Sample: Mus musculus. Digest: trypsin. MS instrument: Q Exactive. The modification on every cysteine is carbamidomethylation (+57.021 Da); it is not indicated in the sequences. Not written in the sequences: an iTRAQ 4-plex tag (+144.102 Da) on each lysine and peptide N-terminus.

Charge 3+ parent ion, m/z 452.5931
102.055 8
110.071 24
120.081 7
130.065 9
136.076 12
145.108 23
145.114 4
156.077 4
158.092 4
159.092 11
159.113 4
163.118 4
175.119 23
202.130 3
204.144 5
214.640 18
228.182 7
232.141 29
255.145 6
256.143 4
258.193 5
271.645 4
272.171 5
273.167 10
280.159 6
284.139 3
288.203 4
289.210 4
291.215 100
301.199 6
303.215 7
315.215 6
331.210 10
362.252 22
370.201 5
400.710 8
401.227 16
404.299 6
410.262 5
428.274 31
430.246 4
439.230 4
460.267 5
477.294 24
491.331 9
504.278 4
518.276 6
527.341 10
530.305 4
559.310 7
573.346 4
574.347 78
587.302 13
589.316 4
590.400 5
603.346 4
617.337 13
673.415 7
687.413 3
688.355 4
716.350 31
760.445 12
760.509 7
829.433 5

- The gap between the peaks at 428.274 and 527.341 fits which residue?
  The gap amounts to 99.067; the matching residue is valine (V) at residue mass 99.068.

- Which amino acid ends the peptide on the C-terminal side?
  The residue is lysine (K).

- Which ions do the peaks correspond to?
  m/z 291.215: y1 +K
m/z 428.274: y2 +H
m/z 214.640: y2(2+)
m/z 527.341: y3 +V
m/z 273.167: b1 +Q
m/z 401.227: b2 +Q
m/z 587.302: b3 +W
m/z 716.350: b4 +E
m/z 829.433: b5 +I
m/z 410.262: y2-H2O
m/z 559.310: a3
m/z 688.355: a4
m/z 102.055: imm(E)
m/z 110.071: imm(H)
m/z 159.092: imm(W)
m/z 145.108: tag ion

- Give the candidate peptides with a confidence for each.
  {"QQWEIVHK": "99%"}